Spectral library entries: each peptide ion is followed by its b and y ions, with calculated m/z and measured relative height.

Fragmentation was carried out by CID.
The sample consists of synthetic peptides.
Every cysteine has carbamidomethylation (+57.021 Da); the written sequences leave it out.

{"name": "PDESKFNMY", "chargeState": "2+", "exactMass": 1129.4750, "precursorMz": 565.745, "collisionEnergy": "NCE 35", "peaks": [[1033.430, 27, "y8"], [949.408, 33, "b8"], [918.403, 40, "y7"], [818.368, 21, "b7"], [789.360, 28, "y6"], [704.325, 9, "b6"], [702.328, 9, "y5"], [574.233, 3, "y4"], [557.257, 100, "b5"], [517.218, 2, "y8²⁺"], [475.208, 54, "b8²⁺"], [429.162, 20, "b4"], [427.165, 6, "y3"], [409.688, 4, "b7²⁺"], [351.668, 2, "y5²⁺"], [342.130, 19, "b3"], [313.122, 14, "y2"], [279.132, 2, "b5²⁺"], [213.087, 26, "b2"], [182.081, 18, "y1"]]}

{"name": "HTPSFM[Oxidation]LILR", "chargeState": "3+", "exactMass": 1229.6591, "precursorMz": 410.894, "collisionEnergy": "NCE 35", "peaks": [[830.387, 3, "b7"], [717.302, 14, "b6"], [661.407, 10, "y5"], [570.267, 31, "b5"], [528.781, 10, "b9²⁺"], [514.371, 100, "y4"], [472.239, 24, "b8²⁺"], [423.199, 10, "b4"], [415.697, 7, "b7²⁺"], [404.741, 24, "y6²⁺"], [401.287, 66, "y3"], [359.155, 90, "b6²⁺"], [331.207, 31, "y5²⁺"], [288.203, 45, "y2"], [257.689, 10, "y4²⁺"], [201.147, 3, "y3²⁺"], [175.119, 14, "y1"]]}

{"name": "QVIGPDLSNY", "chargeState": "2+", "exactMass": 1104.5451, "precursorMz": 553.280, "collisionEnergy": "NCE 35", "peaks": [[924.479, 73, "b9"], [878.425, 14, "y8"], [810.436, 52, "b8"], [765.341, 51, "y7"], [723.404, 100, "b7"], [708.320, 9, "y6"], [611.267, 3, "y5"], [610.320, 14, "b6"], [496.240, 15, "y4"], [495.293, 2, "b5"], [398.240, 5, "b4"], [383.156, 71, "y3"], [341.218, 28, "b3"], [296.124, 40, "y2"], [228.134, 8, "b2"], [182.081, 44, "y1"]]}

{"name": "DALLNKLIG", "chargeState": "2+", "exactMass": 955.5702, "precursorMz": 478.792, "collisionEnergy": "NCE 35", "peaks": [[770.513, 5, "y7"], [768.461, 57, "b7"], [657.429, 16, "y6"], [655.377, 3, "b6"], [544.345, 12, "y5"], [527.282, 2, "b5"], [441.276, 100, "b8²⁺"], [430.302, 1, "y4"], [413.239, 8, "b4"], [385.760, 7, "y7²⁺"], [384.734, 15, "b7²⁺"], [300.155, 10, "b3"], [189.123, 11, "y2"], [187.071, 3, "b2"]]}